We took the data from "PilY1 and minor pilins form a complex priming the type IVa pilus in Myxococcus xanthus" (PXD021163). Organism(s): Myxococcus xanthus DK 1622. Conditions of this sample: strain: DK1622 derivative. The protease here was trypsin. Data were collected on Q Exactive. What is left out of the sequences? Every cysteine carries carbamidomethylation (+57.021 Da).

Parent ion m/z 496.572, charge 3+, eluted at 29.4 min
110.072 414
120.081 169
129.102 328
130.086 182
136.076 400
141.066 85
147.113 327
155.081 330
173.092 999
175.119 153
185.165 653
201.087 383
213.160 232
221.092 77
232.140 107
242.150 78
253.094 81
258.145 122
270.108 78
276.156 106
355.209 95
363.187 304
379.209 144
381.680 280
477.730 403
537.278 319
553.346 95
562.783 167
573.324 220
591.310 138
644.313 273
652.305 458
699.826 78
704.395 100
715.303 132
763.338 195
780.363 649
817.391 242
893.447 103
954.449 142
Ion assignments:
y1: 147.113
y2: 276.156
y3: 363.187
y5: 573.324
y7: 817.391
y8: 954.449
y8^2+: 477.730
y10^2+: 562.783
y11^2+: 644.313
b2: 201.087
y1-18: 129.102
y1-17: 130.086
y2-18: 258.145
y12-18^2+: 699.826
a2: 173.092
YG internal: 221.092
HD internal: 253.094
imm. H: 110.072
imm. Y: 136.076
Proposed sequence: AEYGLHDEPISEK
Assignment confidence: near certain
Modifications: none
Chemical formula: C65H98N16O24
Calculated monoisotopic mass: 1486.6940 Da
Bond coverage: 8 of 12
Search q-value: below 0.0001
Protein match: Phosphoribosylaminoimidazole-succinocarboxamide synthase (purC, Q1DAL4)
Organism: Myxococcus xanthus
Apparently also in the isolation window: VLQDSAFGR/2 at m/z 496.76, with y1 175.119, b2 213.160, y2 232.140, y3 379.209, y5 537.278, y6 652.305, y7 780.363, y8 893.447